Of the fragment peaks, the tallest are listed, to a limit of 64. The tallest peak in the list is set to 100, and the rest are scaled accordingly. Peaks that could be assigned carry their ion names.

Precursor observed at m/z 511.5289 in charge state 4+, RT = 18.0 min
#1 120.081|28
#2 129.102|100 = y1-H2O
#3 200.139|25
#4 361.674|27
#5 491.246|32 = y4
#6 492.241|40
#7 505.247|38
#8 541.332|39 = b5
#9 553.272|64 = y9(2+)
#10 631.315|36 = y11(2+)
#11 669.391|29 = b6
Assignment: KIVAEQLGVKEEEVTNEK
Probability correct: 90%
Close rivals: n/a
Modified residues: none | Calculated monoisotopic mass: 2042.0895 Da | Mass error: -1.5 ppm | Matched intensity: 65% | Observed mass: 2042.086 Da | Order not shown by the fragments: K1-E5, G8-V9, K10-V14, T15-K18

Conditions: Conditions of this sample: material: biological traces on historical clothing; extract: SDS-PAGE single band, trypsin digest. Digested with trypsin. Source instrument: Orbitrap Astral.